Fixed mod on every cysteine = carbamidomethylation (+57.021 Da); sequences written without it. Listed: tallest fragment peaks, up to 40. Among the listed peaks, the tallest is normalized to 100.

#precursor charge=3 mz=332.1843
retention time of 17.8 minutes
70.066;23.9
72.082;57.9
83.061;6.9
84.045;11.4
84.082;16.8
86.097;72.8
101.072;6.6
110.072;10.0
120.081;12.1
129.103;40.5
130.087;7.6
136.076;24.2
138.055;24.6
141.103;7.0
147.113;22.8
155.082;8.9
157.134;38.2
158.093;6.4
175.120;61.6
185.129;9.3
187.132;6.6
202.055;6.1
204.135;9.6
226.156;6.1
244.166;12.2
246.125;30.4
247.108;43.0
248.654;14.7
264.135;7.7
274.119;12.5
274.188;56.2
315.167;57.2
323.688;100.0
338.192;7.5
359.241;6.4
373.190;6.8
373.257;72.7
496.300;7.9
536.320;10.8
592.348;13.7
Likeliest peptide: ALAM(+15.99)GYKPK
Est. probability: 99%
Alternative assignments: none
Mods: oxidation on M4
Error: -0.7 ppm
Explained intensity: 30%
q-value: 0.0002
Source protein: Trifunctional enzyme subunit beta, mitochondrial (HADHB, P55084)
Taxon: Homo sapiens
Peak annotations:
70.066 immonium P
84.082 immonium K-NH3
86.097 immonium L/I
129.103 y1-H2O
130.087 y1-NH3
136.076 immonium Y
147.113 y1
157.134 a2
185.129 b2
226.156 y2-H2O
244.166 y2
592.348 y5

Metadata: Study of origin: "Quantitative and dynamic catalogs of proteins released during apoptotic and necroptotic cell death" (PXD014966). Sample species: Homo sapiens. The peptides come from proteins digested with trypsin. Fragmentation used: HCD.